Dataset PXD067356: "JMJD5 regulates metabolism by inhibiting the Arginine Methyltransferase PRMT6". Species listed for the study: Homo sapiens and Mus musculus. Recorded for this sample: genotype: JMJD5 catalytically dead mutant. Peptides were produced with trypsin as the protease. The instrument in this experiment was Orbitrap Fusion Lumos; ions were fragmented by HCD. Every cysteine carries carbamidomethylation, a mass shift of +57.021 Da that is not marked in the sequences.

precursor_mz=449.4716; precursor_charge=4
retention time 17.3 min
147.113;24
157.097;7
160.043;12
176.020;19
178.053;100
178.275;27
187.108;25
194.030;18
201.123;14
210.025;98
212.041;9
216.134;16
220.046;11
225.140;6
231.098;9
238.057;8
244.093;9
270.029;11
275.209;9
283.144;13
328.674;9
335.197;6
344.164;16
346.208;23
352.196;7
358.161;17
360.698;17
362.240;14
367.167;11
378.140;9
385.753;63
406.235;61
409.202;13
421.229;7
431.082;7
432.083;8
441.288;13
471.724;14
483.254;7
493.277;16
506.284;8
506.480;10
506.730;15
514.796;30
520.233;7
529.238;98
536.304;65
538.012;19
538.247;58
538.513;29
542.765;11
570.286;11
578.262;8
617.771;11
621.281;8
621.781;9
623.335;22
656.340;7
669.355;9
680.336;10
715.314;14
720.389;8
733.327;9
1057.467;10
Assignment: EEHSLHVQDPSSSSKK, almost certain, 99%
Modified residues: none | Chemical formula: C74H119N23O29 | Error: +1.6 ppm | Matched intensity: 37% | From protein: Zinc finger transcription factor Trps1 (TRPS1, Q9UHF7) | Location: 58-73 | Neutral mass: 1793.857 Da
Annotation:
147.113;24 [y1]
157.097;7 [n/a]
160.043;12 [n/a]
176.020;19 [n/a]
178.053;100 [n/a]
178.275;27 [n/a]
187.108;25 [n/a]
194.030;18 [n/a]
201.123;14 [n/a]
210.025;98 [n/a]
212.041;9 [n/a]
216.134;16 [y4-18(2+)]
220.046;11 [n/a]
225.140;6 [y4(2+)]
231.098;9 [a2]
238.057;8 [n/a]
244.093;9 [n/a]
270.029;11 [n/a]
275.209;9 [y2]
283.144;13 [n/a]
328.674;9 [n/a]
335.197;6 [n/a]
344.164;16 [n/a]
346.208;23 [n/a]
352.196;7 [n/a]
358.161;17 [b6-18(2+)]
360.698;17 [y7(2+)]
362.240;14 [y3]
367.167;11 [b6(2+)]
378.140;9 [b3-18]
385.753;63 [n/a]
406.235;61 [n/a]
409.202;13 [y8-18(2+)]
421.229;7 [n/a]
431.082;7 [n/a]
432.083;8 [n/a]
441.288;13 [n/a]
471.724;14 [b8-18(2+)]
483.254;7 [n/a]
493.277;16 [n/a]
506.284;8 [n/a]
506.480;10 [n/a]
506.730;15 [n/a]
514.796;30 [n/a]
520.233;7 [n/a]
529.238;98 [b9-18(2+)]
536.304;65 [y5]
538.012;19 [n/a]
538.247;58 [b9(2+)]
538.513;29 [n/a]
542.765;11 [n/a]
570.286;11 [n/a]
578.262;8 [b5-18]
617.771;11 [n/a]
621.281;8 [b11-18(2+)]
621.781;9 [b11-18(2+) isotope]
623.335;22 [y6]
656.340;7 [n/a]
669.355;9 [n/a]
680.336;10 [n/a]
715.314;14 [b6-18]
720.389;8 [y7]
733.327;9 [b6]
1057.467;10 [b9-18]